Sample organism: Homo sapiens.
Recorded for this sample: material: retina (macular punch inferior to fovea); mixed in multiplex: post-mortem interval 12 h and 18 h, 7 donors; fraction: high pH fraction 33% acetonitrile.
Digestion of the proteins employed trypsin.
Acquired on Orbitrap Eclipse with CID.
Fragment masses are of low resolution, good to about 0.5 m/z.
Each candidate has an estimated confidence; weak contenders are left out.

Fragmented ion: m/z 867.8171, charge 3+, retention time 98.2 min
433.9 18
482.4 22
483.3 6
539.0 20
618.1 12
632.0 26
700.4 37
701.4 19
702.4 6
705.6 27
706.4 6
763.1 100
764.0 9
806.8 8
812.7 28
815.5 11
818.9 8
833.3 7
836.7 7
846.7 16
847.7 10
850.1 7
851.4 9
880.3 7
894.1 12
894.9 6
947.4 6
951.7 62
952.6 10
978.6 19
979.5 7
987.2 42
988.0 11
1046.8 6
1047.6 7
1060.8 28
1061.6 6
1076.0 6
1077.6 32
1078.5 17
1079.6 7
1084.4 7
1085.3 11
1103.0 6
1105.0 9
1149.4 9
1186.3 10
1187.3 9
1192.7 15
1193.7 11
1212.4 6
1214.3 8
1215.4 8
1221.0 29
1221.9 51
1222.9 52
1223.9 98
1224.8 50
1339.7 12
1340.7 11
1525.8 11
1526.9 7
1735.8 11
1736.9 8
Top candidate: (tmtpro)-EK(tmtpro)PLWFDVYDAFPPLR
How sure: firm
Elemental formula: C114[13C]14H187N23[15N]4O30 | Monoisotopic mass: 2600.4288 Da | Precursor error: +0.2 ppm | Share of listed intensity explained: 54% | Backbone bonds with an ion: 11 of 15 | Protein: Small ribosomal subunit protein mS23 (MRPS23, Q9Y3D9) | Organism: Homo sapiens | Precursor neutral mass: 2600.429 Da
Ion assignments:
y4: 482.4
y6: 700.4
y7: 815.5
y8: 978.6
y9: 1077.6
y10: 1192.7
y11: 1339.7
y12: 1525.8
y14: 1735.8
b2++: 433.9
b4++: 539.0
b5++: 632.0
b6++: 705.6
b7++: 763.1
b8++: 812.7
b9++: 894.1
b10++: 951.7
b11++: 987.2
b12++: 1060.8
b15++: 1214.3
y4 iso1: 483.3
y6 iso1: 701.4
y8 iso1: 979.5
y9 iso1: 1078.5
y10 iso1: 1193.7
y11 iso1: 1340.7
y12 iso1: 1526.9
y14 iso1: 1736.9